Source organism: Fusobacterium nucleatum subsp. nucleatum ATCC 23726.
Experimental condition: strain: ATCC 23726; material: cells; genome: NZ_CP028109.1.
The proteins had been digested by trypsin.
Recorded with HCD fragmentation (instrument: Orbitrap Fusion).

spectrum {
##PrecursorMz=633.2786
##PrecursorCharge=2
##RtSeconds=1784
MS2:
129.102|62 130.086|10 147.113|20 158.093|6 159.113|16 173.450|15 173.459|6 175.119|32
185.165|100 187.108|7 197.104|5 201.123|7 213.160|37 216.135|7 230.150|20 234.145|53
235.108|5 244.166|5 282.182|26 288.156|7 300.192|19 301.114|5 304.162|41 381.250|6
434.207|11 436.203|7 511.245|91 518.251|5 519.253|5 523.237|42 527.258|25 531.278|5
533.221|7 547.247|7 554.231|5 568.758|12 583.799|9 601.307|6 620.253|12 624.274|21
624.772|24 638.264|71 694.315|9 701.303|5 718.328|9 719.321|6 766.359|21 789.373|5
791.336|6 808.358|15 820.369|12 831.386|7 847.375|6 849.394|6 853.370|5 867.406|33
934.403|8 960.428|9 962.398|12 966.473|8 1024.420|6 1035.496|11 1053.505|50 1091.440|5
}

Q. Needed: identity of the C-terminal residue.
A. Arginine (R).

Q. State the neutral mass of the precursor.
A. The expression (m/z − 1.00728) × 2 evaluates to 1264.543 Da.

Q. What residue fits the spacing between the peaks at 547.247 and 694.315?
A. Gap of 147.068 observed, consistent with residue mass 147.068 for phenylalanine (F).

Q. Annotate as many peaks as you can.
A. 511.245 y8++, 304.162 y2, 175.119 y1, 624.772 precursor-NH3++, 624.274 precursor-H2O++, 808.358 y6, 962.398 b8, 568.758 y9++, 694.315 y5, 934.403 a8, 547.247 y4, 791.336 y6-NH3, 158.093 y1-NH3, 1091.440 b9, 554.231 b5-H2O, 701.303 b6-H2O

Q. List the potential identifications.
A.
1. EDGRNFNEER - confident

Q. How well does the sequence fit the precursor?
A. The error is -0.5 ppm relative to the theoretical m/z of 633.2789.

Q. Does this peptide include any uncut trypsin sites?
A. 1, C-terminal to R4.

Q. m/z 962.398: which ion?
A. What appears at m/z 962.398 is b8, namely the first 8 residues (EDGRNFNE), charge 1+.